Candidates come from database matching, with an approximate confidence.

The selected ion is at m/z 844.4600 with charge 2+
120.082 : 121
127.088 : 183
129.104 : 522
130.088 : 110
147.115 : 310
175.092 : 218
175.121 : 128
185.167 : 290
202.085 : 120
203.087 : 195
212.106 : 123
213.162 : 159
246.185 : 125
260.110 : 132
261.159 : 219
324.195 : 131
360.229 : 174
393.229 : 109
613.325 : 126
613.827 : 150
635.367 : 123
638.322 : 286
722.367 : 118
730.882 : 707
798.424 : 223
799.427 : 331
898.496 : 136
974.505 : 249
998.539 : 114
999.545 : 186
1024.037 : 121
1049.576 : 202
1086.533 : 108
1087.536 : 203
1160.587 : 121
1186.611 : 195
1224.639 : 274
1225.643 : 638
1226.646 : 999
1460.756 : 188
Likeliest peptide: KVPNDNSANLFDLIK, probability 60%; none of these, probability 40%
Peak assignments: 730.88 y13²⁺, 129.10 y1-H2O, 147.12 y1, 1460.76 y13, 635.37 y5, 120.08 imm(F), 722.37 y13-NH3²⁺, 130.09 y1-NH3

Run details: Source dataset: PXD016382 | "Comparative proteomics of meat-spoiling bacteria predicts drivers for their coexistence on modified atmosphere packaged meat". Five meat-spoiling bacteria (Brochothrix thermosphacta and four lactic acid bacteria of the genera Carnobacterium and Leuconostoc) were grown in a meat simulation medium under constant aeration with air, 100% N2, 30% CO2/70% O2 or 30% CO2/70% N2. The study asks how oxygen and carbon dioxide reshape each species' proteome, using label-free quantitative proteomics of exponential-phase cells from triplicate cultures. Sample conditions: material: bacterial cells; medium: meat simulation medium; time: exponential growth phase. Digestion: trypsin. Measured on Q Exactive HF-X (HCD).